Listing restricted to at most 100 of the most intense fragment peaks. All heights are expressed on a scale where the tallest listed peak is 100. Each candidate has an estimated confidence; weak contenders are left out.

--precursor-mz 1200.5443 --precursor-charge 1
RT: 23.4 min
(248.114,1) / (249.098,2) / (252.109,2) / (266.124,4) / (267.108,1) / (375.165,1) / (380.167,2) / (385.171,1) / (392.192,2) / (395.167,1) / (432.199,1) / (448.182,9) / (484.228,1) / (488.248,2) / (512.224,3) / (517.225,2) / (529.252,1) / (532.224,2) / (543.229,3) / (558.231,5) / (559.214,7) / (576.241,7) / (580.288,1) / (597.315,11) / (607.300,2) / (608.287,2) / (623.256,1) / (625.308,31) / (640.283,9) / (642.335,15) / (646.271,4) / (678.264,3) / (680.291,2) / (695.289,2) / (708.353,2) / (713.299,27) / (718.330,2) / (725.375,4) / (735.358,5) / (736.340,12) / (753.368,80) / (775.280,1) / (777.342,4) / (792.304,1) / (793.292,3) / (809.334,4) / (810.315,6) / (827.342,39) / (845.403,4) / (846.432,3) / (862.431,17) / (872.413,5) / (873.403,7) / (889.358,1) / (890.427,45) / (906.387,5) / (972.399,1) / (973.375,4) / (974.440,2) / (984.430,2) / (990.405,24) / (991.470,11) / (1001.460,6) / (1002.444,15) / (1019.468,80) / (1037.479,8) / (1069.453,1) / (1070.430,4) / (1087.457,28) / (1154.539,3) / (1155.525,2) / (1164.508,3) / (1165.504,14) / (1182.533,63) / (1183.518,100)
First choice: LPYNHQHEY
Match probability: 99%
Modified residues: none; Molecular formula: C55H73N15O16; Calculated mass: 1199.5360 Da; Precursor error: +0.9 ppm; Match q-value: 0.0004; Source protein: Acyl-CoA 6-desaturase (FADS2, O95864); Location: 257-265; Species: Homo sapiens; Neutral mass: 1199.537 Da; Stretches of unproven order: none
Annotation:
HE-H2O internal: 249.098
NH internal: 252.109
HQ internal: 266.124
HE internal: 267.108
PYN internal: 375.165
NHQ internal: 380.167
QHE internal: 395.167
y(3): 448.182
b(4): 488.248
PYNH internal: 512.224
NHQH internal: 517.225
HQHE internal: 532.224
YNHQ internal: 543.229
y(4)-H2O: 558.231
y(4)-NH3: 559.214
y(4): 576.241
a(5): 597.315
b(5)-H2O: 607.300
b(5)-NH3: 608.287
b(5): 625.308
PYNHQ internal: 640.283
y(5)-H2O: 695.289
y(5): 713.299
a(6): 725.375
b(6)-H2O: 735.358
b(6)-NH3: 736.340
b(6): 753.368
PYNHQH internal: 777.342
y(6)-H2O: 809.334
y(6)-NH3: 810.315
y(6): 827.342
a(7): 862.431
b(7)-H2O: 872.413
b(7)-NH3: 873.403
b(7): 890.427
y(7)-H2O: 972.399
y(7)-NH3: 973.375
y(7): 990.405
a(8): 991.470
b(8)-H2O: 1001.460
b(8)-NH3: 1002.444
b(8): 1019.468
y(8)-H2O: 1069.453
y(8)-NH3: 1070.430
y(8): 1087.457
prec-H2O: 1182.533
prec-NH3: 1183.518

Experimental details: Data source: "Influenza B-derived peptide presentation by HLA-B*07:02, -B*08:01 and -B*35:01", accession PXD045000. The biological source of the sample is Homo sapiens. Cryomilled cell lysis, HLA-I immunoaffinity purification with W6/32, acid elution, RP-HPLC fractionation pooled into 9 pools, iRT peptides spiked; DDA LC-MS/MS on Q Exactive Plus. The sample: strain: C1R.B*35:01; material: B-lymphoblastoid cells; genotype: transfected with HLA-B*35:01; treatment: uninfected; extract: HLA class I peptides immunopurified with W6/32 antibody; fraction: pool 9. Digestion protocol: none (no protease).